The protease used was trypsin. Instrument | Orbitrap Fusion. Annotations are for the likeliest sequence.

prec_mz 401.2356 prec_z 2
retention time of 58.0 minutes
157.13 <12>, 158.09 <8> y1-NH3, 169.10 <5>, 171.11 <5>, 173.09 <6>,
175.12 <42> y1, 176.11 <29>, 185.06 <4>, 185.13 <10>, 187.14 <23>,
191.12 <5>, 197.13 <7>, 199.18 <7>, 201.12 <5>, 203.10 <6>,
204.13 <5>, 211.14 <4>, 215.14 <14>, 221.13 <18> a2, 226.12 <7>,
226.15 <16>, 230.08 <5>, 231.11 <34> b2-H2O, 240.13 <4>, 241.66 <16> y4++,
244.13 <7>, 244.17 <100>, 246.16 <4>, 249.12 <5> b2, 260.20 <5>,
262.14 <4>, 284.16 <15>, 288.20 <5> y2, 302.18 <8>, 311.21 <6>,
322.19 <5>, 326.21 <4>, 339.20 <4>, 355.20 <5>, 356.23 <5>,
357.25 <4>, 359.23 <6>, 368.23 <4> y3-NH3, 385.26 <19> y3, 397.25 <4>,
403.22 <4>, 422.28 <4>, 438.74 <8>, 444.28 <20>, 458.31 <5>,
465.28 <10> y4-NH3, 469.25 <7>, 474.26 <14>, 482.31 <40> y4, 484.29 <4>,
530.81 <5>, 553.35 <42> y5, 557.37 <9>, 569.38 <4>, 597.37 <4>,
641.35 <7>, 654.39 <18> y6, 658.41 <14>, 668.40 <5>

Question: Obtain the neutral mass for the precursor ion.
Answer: In daltons, 800.457, from (m/z − 1.00728) × 2.

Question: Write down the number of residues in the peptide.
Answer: A total of 7 residues.

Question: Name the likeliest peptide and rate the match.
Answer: FTAPPLR - 99%

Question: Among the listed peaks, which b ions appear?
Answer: b2.

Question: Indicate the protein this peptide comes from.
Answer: tRNA N6-adenosine threonylcarbamoyltransferase (tsaD, Q5LLR7, Ruegeria pomeroyi), residues 307 to 313.

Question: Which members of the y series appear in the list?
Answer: y1, y2, y3, y4, y5 and y6.

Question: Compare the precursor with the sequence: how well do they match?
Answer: The mass error is +2.7 ppm, as the calculated m/z is 401.2345.